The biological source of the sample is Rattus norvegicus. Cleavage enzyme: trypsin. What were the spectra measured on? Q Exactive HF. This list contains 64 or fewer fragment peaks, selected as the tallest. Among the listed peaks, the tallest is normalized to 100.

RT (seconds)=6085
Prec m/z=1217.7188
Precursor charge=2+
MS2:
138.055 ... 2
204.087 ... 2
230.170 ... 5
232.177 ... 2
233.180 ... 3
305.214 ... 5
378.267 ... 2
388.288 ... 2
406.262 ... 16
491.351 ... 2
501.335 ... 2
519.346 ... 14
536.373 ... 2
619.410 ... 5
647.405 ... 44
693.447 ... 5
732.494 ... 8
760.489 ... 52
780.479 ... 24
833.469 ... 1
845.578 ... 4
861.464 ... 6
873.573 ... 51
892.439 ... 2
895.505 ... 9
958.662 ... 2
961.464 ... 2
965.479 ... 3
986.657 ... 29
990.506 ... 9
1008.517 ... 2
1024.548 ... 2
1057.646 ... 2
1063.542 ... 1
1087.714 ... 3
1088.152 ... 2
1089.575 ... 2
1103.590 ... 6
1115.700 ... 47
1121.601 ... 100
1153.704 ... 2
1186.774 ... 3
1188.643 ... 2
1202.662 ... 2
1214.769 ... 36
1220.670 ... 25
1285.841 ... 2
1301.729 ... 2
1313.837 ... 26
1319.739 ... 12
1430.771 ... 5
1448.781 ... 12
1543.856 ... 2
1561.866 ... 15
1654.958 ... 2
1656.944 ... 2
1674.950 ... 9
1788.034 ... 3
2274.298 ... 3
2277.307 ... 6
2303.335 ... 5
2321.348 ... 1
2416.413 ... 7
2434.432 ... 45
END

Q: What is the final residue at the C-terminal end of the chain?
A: Leucine or isoleucine (L/I).

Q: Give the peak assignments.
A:
y7: 1121.60
b4: 760.49
b5: 873.57
b7: 1115.70
precursor: 2434.43
b3: 647.41
b8: 1214.77
b6: 986.66
b9: 1313.84
y8: 1220.67
y4: 780.48
b1: 406.26
y11: 1561.87
b2: 519.35
y10: 1448.78
y9: 1319.74
y12: 1674.95
internal-PEDSK[TMTpro]E: 990.51
y5: 895.51
a4: 732.49
internal-PEDSK[TMTpro]: 861.46
y7-H2O: 1103.59
y3: 693.45
intact tag: 305.21
a3: 619.41
b15: 2303.34
y10-H2O: 1430.77
a5: 845.58
y13: 1788.03
a8: 1186.77
y6: 1024.55
a2: 491.35
b2-H2O: 501.34
y11-H2O: 1543.86
a9: 1285.84
a1: 378.27
y9-H2O: 1301.73
b12: 1654.96
a6: 958.66
y8-H2O: 1202.66
y12-H2O: 1656.94

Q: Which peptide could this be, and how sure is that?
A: [TMTpro]-TLQIILEVVPEDSK[TMTpro]EL
Match probability: 99%
Runners-up: none found